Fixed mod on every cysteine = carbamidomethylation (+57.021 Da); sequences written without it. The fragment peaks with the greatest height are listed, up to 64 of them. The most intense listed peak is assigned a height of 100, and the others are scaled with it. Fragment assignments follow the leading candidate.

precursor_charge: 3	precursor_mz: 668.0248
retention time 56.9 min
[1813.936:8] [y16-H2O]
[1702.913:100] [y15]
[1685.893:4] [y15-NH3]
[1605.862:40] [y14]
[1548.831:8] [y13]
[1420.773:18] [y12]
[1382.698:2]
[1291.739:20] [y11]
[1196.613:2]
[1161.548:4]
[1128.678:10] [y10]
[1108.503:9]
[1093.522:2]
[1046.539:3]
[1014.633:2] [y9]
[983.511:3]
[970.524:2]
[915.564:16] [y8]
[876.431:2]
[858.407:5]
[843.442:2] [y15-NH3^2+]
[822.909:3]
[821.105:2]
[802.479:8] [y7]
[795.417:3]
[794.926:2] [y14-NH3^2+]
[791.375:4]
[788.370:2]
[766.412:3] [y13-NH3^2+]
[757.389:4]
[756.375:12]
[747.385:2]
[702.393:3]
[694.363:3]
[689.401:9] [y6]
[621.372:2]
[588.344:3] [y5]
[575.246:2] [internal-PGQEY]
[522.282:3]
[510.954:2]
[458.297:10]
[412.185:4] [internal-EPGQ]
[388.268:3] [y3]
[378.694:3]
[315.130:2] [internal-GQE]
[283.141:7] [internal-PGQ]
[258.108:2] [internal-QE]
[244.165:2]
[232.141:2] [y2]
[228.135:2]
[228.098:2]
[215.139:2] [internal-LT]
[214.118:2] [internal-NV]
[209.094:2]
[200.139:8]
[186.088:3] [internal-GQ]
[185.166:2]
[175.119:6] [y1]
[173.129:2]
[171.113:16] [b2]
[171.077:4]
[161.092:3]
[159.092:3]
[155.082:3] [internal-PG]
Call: GLEPGQEYNVLLTAEK[Dimethyl]GR
P(correct): 90%
Modifications: dimethylation on K16
Molecular formula: C88H144N24O29
Monoisotopic mass: 2001.0531 Da
Explained intensity: 72%
Backbone bonds with an ion: 15 of 17
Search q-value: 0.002
Measured neutral mass: 2001.053 Da

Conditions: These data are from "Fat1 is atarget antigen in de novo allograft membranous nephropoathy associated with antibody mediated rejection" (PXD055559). Sample origin: Homo sapiens. The digesting enzyme was trypsin. Run on Q Exactive.